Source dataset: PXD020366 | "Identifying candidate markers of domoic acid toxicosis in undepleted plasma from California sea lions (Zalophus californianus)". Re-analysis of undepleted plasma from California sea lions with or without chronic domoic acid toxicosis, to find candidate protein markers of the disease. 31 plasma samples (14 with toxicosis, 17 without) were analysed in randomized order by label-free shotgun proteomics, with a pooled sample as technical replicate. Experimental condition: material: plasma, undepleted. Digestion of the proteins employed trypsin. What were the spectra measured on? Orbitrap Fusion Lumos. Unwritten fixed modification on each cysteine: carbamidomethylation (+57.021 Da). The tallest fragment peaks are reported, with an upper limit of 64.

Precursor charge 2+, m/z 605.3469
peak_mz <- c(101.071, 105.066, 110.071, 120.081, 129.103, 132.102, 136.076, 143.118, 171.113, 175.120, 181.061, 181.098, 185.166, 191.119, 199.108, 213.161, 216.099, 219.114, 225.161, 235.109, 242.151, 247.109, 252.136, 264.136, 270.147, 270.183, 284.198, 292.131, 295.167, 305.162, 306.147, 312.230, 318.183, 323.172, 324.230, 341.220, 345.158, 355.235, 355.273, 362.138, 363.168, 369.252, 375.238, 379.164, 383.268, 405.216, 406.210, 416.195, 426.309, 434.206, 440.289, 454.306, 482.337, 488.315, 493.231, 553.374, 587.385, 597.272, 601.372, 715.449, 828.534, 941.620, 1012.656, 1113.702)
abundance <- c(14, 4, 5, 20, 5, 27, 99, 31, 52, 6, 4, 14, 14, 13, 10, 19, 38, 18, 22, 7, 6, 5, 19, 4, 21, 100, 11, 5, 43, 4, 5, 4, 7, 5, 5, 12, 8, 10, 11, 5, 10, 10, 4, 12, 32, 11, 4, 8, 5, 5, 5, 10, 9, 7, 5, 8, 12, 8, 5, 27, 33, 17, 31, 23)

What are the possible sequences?
GLVLVAFSQYL (confidence 99%)

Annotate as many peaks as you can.
  132.10 y1
  295.17 y2
  171.11 b2
  270.18 b3
  383.27 b4
  482.34 b5
  553.37 b6
  405.22 y3-H2O
  493.23 y4-NH3
  143.12 a2
  355.27 a4
  185.17 int. LV-CO
  191.12 int. AF-CO
  213.16 int. LV
  216.10 int. SQ
  219.11 int. AF
  235.11 int. FS
  264.14 int. QY-CO
  284.20 int. LVA
  292.13 int. QY
  306.15 int. AFS
  312.23 int. VLV
  318.18 int. VAF
  345.16 int. FSQ-H2O
  363.17 int. FSQ
  379.16 int. SQY
  434.21 int. AFSQ
  101.07 immonium Q
  120.08 immonium F
  136.08 immonium Y

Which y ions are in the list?
y1 and y2.

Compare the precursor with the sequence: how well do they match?
Compared with the calculated m/z (605.3475), the error amounts to -1.0 ppm.

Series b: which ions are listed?
b2, b3, b4, b5 and b6.